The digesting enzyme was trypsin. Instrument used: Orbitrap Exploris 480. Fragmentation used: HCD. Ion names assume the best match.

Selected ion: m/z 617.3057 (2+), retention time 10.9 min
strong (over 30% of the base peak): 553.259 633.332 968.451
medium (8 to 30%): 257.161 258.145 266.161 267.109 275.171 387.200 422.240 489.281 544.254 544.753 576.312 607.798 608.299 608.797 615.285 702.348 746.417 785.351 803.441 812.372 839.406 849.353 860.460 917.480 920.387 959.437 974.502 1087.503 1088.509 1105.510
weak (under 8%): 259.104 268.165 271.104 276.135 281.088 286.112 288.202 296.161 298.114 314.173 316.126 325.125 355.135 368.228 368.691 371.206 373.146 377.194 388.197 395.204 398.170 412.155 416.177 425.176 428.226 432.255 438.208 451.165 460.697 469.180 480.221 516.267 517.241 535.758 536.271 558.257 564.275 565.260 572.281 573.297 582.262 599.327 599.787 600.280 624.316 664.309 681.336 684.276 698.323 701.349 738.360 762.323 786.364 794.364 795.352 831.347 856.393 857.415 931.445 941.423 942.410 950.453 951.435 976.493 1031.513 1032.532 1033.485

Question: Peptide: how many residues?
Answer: A total of 10 residues.

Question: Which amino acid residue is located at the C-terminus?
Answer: Residue: lysine (K).

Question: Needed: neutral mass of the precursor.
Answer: (m/z − 1.00728) × 2 = 1232.597 Da.

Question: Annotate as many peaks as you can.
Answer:
553.26,y9++
968.45,y8+
839.41,y7+
608.80,precursor-NH3++
1105.51,y9+
959.44,b8+
608.30,precursor-H2O++
266.16,b2+
258.15,y2-NH3+
812.37,b7+
422.24,y3+
544.75,b9++ isotope
267.11,internal HE
275.17,y2+
257.16,y2-H2O+
544.25,b9++
1088.51,b9+ isotope
1087.50,b9+
276.14,internal FQ
377.19,b3-H2O+
395.20,b3+
681.34,b6+
738.36,y6+
795.35,b7-NH3+
624.32,y5+
942.41,b8-NH3+
480.22,b8++
416.18,internal ETNA
931.45,a8+
794.36,b7-H2O+
941.42,b8-H2O+
664.31,b6-NH3+

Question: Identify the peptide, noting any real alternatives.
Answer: KHETNAMFQK, 99%
Further peaks fit a co-eluting peptide: EALASM(+15.99)GGNPDR (2+, m/z 617.28): b3+ 314.17, y3+ 387.20, y6+ 615.29, y7+ 762.32, y8+ 849.35, y9+ 920.39